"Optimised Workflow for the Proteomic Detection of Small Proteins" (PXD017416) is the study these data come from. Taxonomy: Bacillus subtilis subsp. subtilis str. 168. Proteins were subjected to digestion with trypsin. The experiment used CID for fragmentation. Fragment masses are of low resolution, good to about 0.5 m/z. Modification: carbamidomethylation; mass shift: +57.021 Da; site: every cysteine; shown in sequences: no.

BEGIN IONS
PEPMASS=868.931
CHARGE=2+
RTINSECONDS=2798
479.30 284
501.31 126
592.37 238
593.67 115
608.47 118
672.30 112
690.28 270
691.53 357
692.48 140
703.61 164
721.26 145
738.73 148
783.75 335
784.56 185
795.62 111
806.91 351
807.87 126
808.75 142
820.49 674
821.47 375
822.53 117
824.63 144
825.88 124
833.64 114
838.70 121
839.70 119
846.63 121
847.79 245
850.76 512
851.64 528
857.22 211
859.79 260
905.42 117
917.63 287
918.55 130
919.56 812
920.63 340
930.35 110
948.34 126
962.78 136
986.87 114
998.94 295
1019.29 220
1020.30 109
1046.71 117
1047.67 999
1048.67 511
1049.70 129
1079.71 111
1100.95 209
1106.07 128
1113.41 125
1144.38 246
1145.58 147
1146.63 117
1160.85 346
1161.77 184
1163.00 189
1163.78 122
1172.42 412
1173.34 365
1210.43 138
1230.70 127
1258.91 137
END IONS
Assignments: y4 = 479.30, y5 +I = 592.37, y6 +V = 691.53, y7 +E = 820.49, y8 +V = 919.56, y9 +K = 1047.67, y10 +I = 1160.85, b6 = 690.28, b8 +KV = 917.63, b9 +E = 1046.71, b6-H2O = 672.30, y6 iso1 = 692.48, y7 iso1 = 821.47, b8 iso1 = 918.55, y8 iso1 = 920.63, y9 iso1 = 1048.67, y10 iso1 = 1161.77
Candidate sequences:
1. GLCDMIKVEVIGCSR [99%]
Modified residues: only the fixed ones
Molecular formula: C71H125N21O23S3
Calculated mass: 1735.8419 Da
Bond coverage: 7 of 14
Protein's organism: Bacillus subtilis
Precursor neutral mass: 1735.847 Da
Termini: one end was not made by the enzyme
Order not shown by the fragments: G1-M5, G12-R15